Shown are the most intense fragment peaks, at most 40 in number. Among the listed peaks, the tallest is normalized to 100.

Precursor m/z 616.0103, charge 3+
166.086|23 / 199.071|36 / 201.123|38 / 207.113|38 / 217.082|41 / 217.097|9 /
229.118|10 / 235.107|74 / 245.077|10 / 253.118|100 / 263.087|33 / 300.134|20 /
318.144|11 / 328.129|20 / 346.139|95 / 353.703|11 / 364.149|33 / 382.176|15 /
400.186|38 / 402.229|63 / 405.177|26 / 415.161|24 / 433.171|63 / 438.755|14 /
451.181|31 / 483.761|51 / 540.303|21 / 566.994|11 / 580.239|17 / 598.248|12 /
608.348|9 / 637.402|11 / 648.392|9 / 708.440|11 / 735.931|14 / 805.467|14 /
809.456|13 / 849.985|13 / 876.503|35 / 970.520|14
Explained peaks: 263.09 (y2), 970.52 (y10), 809.46 (y16^2), 229.12 (b2), 353.70 (b6^2), 805.47 (b7), 876.50 (b8), 438.76 (b8^2), 608.35 (b12^2), 849.99 (b17^2), 245.08 (y2-18), 201.12 (a2)
Peptide matches: {"DIAHRIVAPGKGILAADE": 0.90}
PTMs: none | Bond coverage: 7 of 17 | Precursor neutral mass: 1845.009 Da | Stretches of unproven order: D1-I2, A3-I6, P9-G12, I13-A16

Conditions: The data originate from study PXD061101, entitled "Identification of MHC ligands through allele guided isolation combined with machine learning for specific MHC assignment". The sample was prepared from Homo sapiens. Sample conditions: strain: LP-1; material: cell line MHC class I immunopeptides; extract: sequential acetonitrile elution (mix). Which protease was used? None; the peptides were measured undigested. Instrument: Q Exactive (fragmentation by HCD).